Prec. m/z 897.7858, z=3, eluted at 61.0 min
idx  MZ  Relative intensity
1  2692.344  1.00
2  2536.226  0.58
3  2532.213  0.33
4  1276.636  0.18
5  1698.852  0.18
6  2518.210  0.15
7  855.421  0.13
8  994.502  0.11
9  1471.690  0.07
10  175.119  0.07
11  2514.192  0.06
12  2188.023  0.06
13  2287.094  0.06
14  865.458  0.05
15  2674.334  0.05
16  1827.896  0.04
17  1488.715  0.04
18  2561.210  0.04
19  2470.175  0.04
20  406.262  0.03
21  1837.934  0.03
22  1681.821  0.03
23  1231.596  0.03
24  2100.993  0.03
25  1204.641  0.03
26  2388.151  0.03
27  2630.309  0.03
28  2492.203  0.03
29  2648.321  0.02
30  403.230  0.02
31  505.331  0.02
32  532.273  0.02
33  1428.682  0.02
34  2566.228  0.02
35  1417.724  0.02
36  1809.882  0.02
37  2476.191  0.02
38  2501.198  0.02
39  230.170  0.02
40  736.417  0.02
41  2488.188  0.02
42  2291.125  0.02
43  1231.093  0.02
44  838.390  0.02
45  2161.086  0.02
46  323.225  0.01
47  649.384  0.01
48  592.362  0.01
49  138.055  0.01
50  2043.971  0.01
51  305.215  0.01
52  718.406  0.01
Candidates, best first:
  [TMTpro]-TVSGSEEPLPDTYRPPEEVER	near certain, 99%
Elemental formula: C110[13C]7H184N28[15N]2O42 | Calculated monoisotopic mass: 2690.3360 Da | Mass error: -0.2 ppm | Explained intensity: 15% | Backbone bonds with an ion: 12 of 20
Peak annotations: y1 175.119; y3 403.230; y4 532.273; y7 855.421; b1 406.262; b2 505.331; b3 592.362; b4 649.384; b5 736.417; b6 865.458; b7 994.502; b9 1204.641; y7-NH3 838.390; b5-H2O 718.406; intact tag 305.215

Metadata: The sample is from Rattus norvegicus. Proteolytic enzyme: trypsin. Instrument | Q Exactive HF.